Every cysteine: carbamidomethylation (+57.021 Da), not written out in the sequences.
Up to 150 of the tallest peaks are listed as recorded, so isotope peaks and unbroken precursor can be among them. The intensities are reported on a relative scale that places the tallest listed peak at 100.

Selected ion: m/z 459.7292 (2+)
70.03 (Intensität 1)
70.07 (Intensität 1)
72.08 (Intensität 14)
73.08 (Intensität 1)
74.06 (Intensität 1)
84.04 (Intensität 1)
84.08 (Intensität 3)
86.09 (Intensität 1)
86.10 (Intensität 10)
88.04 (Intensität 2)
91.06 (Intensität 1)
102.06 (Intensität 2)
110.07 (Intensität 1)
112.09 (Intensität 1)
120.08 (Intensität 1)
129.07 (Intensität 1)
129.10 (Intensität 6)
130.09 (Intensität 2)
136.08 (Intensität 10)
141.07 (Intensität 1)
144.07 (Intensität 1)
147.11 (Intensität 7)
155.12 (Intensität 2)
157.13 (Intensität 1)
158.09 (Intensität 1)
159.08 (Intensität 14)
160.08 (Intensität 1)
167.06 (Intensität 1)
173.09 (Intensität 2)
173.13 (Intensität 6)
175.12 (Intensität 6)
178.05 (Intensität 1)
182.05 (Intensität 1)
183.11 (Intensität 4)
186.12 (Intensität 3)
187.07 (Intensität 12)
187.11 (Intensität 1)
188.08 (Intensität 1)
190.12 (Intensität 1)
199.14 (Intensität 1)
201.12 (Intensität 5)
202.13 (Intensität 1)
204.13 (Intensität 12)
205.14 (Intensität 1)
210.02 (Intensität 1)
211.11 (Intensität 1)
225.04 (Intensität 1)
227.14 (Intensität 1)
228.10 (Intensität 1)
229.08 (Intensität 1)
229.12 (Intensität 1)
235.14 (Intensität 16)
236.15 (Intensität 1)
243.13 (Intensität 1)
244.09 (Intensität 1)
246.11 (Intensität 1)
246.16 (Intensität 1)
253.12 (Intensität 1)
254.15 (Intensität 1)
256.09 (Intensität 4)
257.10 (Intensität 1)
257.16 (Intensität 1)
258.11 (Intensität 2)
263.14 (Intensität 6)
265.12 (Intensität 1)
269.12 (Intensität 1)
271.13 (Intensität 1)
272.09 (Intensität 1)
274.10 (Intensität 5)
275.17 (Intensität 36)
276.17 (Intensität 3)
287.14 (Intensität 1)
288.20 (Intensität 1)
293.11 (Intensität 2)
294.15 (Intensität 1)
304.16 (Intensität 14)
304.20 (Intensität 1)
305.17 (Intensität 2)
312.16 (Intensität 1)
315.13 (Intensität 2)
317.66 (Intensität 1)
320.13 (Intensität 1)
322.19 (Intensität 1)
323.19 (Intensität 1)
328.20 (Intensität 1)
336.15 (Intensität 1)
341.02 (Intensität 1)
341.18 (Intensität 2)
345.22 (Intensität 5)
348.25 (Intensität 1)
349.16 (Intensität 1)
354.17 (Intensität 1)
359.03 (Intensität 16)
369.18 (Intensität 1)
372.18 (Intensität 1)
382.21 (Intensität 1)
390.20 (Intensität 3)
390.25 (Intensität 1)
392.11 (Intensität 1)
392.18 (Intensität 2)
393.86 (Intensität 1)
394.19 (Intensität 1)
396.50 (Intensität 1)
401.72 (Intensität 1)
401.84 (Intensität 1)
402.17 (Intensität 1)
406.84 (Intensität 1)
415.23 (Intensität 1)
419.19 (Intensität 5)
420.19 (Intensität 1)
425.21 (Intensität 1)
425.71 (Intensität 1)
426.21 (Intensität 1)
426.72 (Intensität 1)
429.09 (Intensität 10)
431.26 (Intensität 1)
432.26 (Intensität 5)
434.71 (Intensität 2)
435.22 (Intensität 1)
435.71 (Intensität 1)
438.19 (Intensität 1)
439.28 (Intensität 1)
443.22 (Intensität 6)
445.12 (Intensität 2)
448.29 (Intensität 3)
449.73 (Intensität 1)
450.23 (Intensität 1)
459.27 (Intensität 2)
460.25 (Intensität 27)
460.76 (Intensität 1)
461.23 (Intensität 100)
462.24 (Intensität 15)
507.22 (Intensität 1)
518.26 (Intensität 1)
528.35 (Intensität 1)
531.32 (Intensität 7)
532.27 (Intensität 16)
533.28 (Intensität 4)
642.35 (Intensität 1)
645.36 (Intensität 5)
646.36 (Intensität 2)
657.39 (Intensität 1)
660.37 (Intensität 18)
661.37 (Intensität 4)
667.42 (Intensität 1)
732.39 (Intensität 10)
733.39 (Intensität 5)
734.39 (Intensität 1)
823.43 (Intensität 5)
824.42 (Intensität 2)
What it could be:
- DASILDER (99%)
Calculated mass: 917.4454 Da; Explained intensity: 22%; Bond coverage: 6 of 7; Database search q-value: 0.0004; From protein: Allophycocyanin beta chain (apcB, Q01952); Location: 100-107; Precursor neutral mass: 917.444 Da; Termini: one end was not made by the enzyme
Fragment annotation: y4 532.27 | a2 159.08 | y2 304.16 | b2 187.07 | imm. L/I 86.10 | y6 732.39 | y1 175.12 | y5 645.36 | b3 274.10 | y3 419.19 | y6 isotope 733.39 | b3-H2O 256.09 | y4 isotope 533.28 | y5 isotope 646.36 | a1 88.04 | y2 isotope 305.17 | imm. E 102.06 | b4-H2O 369.18 | imm. E-H2O 84.04 | imm. R-NH3 112.09 | y2-NH3 287.14 | a3 246.11 | a2 isotope 160.08 | b2 isotope 188.08 | y3 isotope 420.19 | y1-NH3 158.09 | b3-H2O isotope 257.10

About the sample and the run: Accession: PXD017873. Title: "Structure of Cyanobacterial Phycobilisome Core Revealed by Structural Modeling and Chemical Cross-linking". The biological material was derived from Synechocystis sp. PCC 6803 substr. GT-S. Sample conditions: treatment: BS3 chemical cross-linking. Digestion of the proteins employed trypsin. Recorded on Q Exactive HF.